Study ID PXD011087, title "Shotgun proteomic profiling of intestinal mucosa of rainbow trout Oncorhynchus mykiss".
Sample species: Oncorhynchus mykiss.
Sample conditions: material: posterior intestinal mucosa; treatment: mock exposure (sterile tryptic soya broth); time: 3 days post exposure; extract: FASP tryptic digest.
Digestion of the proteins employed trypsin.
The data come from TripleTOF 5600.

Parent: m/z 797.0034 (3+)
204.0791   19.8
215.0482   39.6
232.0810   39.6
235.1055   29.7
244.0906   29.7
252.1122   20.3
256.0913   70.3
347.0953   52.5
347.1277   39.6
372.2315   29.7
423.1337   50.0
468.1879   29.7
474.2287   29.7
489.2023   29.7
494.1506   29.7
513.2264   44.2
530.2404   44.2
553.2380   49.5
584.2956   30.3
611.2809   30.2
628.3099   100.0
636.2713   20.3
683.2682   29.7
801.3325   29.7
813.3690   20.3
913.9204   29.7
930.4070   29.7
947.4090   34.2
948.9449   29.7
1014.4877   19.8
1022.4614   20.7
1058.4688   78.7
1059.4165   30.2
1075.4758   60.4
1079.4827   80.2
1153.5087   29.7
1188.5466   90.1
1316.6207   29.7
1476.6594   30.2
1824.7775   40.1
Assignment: AC(cam)DFAGYQC(cam)QIQFGDHNETK, very likely
Mods: carbamidomethylation on C2 and carbamidomethylation on C9; Formula: C101H145N29O35S2; Calculated monoisotopic mass: 2387.9899 Da; Precursor error: -0.7 ppm; Bond coverage: 9 of 19; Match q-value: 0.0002
Fragment annotation:
y5: 628.3099
y10: 1188.5466
y18++: 1079.4827
y9-NH3: 1058.4688
y9: 1075.4758
b3: 347.0953
int(C(cam)DF): 423.1337
int(QC(cam)QI): 530.2404
y15: 1824.7775
y8: 947.4090
y5-NH3: 611.2809
y12: 1476.6594
int(NE): 244.0906
y4-NH3: 474.2287
y8-NH3: 930.4070
y11: 1316.6207
a2: 204.0791